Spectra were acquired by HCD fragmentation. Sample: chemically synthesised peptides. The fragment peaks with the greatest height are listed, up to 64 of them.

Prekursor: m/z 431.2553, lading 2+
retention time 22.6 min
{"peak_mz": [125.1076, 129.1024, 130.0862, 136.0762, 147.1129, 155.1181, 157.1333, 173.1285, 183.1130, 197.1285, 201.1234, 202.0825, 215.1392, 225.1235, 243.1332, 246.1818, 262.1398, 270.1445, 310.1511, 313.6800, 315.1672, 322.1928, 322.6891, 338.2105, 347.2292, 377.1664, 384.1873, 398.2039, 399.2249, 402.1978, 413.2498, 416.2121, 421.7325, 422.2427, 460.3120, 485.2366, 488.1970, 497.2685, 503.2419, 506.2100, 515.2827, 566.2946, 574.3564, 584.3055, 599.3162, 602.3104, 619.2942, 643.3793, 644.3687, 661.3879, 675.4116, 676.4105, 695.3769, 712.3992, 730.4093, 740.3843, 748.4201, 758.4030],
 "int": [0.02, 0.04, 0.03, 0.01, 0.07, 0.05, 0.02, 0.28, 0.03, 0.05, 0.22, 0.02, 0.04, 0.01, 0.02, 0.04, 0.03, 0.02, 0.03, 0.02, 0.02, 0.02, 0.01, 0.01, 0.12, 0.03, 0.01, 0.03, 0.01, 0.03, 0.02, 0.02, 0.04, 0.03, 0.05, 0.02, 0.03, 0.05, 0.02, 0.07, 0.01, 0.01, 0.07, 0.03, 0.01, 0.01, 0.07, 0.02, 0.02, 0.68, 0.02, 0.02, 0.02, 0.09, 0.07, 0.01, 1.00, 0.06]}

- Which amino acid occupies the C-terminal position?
  Lysine (K)

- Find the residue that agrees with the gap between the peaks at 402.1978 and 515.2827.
  Gap 113.0849: leucine or isoleucine (L/I), residue mass 113.0841.

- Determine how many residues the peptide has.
  8 amino acid residues.

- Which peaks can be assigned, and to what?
    147.1129 y1 +K
  246.1818 y2 +V
  347.2292 y3 +T
  460.3120 y4 +I
  574.3564 y5 +N
  661.3879 y6 +S
  748.4201 y7 +S
  201.1234 b2 +LS
  402.1978 b4 +SN
  515.2827 b5 +I
  129.1024 y1-H2O
  130.0862 y1-NH3
  643.3793 y6-H2O
  322.1928 y6-H2O++
  730.4093 y7-H2O
  183.1130 b2-H2O
  270.1445 b3-H2O
  384.1873 b4-H2O
  497.2685 b5-H2O
  173.1285 a2
  197.1285 internal IT-H2O
  202.0825 internal SN
  215.1392 internal IT
  315.1672 internal SNI
  416.2121 internal SNIT

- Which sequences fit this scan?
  {"LSSNITVK": "very strong, 99%"}

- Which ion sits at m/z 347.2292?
  The signal at m/z 347.2292 is annotated y3: the last 3 residues (TVK), charge 1+.

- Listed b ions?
  b2, b4 and b5.